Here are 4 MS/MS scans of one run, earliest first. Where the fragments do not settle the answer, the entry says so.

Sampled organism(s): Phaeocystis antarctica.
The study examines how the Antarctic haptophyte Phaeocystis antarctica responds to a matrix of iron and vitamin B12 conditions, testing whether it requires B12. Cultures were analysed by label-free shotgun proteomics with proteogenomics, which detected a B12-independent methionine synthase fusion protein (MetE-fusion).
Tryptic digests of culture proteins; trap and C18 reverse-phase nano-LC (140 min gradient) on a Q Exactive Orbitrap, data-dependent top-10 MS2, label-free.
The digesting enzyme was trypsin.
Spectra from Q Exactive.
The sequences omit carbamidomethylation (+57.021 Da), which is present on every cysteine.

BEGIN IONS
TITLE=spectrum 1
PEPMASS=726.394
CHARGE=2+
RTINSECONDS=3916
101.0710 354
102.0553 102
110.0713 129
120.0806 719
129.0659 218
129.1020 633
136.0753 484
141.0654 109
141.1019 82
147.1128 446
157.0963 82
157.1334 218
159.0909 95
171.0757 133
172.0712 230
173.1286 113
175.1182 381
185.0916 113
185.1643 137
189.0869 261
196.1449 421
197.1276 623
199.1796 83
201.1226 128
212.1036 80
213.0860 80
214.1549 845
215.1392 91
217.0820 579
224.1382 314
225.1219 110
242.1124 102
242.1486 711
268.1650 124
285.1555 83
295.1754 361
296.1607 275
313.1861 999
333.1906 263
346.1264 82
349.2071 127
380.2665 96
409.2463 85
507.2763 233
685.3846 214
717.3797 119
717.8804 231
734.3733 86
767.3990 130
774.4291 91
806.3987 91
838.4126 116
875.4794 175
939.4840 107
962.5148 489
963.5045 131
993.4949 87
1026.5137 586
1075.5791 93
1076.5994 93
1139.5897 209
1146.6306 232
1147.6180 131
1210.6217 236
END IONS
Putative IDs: unknown
Observed mass: 1450.773 Da

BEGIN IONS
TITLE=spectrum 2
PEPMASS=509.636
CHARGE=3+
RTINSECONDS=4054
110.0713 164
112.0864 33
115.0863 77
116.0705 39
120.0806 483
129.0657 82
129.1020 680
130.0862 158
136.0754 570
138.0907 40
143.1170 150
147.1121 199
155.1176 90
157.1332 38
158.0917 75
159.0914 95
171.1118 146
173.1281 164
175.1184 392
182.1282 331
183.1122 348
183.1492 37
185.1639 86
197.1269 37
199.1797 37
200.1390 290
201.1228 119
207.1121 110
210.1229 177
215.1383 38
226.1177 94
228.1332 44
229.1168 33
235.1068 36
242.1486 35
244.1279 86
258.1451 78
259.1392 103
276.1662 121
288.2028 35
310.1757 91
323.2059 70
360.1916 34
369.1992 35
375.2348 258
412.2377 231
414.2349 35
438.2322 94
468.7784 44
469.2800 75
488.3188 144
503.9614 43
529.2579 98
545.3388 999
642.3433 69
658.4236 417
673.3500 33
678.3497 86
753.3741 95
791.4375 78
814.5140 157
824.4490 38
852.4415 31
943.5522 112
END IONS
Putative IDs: none found
Observed mass: 1525.886 Da

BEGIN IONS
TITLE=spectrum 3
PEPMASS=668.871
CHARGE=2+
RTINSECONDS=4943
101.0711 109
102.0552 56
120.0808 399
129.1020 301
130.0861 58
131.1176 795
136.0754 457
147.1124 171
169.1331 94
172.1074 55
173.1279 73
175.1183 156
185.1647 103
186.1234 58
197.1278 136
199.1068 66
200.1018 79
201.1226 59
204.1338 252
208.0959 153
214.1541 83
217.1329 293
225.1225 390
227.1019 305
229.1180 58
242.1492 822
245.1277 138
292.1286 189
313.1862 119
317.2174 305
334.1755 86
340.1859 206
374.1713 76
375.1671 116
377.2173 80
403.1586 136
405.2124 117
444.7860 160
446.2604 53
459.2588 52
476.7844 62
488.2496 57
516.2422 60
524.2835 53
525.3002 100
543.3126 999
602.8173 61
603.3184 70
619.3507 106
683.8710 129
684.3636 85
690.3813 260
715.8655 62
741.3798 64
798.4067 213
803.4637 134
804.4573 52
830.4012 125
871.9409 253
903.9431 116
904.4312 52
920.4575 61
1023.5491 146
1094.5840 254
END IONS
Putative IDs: none found
Observed mass: 1335.727 Da

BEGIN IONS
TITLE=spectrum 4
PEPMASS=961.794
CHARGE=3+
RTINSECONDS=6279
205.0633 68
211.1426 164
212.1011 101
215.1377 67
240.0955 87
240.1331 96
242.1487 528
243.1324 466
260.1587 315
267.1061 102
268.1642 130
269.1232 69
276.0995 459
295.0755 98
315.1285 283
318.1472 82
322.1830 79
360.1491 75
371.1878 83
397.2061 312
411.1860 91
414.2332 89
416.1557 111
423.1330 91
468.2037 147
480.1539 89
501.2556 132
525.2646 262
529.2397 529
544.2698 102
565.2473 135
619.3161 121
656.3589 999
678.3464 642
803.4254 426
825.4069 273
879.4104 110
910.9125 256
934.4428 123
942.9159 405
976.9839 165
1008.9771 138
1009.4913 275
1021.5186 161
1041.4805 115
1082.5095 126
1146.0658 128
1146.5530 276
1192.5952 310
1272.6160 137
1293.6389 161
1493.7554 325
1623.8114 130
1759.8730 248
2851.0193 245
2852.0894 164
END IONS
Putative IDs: none found
Observed mass: 2882.360 Da